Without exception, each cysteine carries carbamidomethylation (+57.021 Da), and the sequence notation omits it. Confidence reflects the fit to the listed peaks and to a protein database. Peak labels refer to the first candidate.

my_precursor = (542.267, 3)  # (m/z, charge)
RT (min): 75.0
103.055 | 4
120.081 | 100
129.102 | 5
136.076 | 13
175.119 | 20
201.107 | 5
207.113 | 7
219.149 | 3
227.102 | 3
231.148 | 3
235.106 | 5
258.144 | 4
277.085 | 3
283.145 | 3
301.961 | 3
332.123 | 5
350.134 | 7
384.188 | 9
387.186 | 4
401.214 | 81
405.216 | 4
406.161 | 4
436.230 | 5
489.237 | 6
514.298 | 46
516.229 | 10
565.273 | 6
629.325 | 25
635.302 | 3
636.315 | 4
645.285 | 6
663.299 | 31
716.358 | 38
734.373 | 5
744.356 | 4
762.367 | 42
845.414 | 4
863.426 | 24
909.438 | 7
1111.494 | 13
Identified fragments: 120.081 imm F, 175.119 y1, 207.113 int. FS-CO, 227.102 int. PE, 235.106 int. FS, 258.144 b2, 332.123 int. FSD-H2O, 350.134 int. FSD, 384.188 y3-NH3, 387.186 b3, 401.214 y3, 406.161 int. EEF, 514.298 y4, 516.229 b4, 629.325 y5, 635.302 a5, 645.285 b5-H2O, 663.299 b5, 716.358 y6, 734.373 a6, 744.356 b6-H2O, 762.367 b6, 845.414 y7-H2O, 863.426 y7, 909.438 b7, 1111.494 b9
Matches: {"KEEEFVFSDIPER": 0.99}
PTMs: none
Chemical formula: C73H109N17O25
Monoisotopic mass: 1623.7781 Da
Backbone bonds with an ion: 10 of 12
Measured neutral mass: 1623.779 Da
Residues the ladder does not order: K1-E2, P11-E12

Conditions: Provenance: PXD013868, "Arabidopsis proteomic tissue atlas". The origin of the sample is Arabidopsis thaliana. Sample conditions: strain: Columbia-0; genotype: wild type. Protease for the digest: trypsin. The instrument was Q Exactive HF, and the fragmentation method was HCD.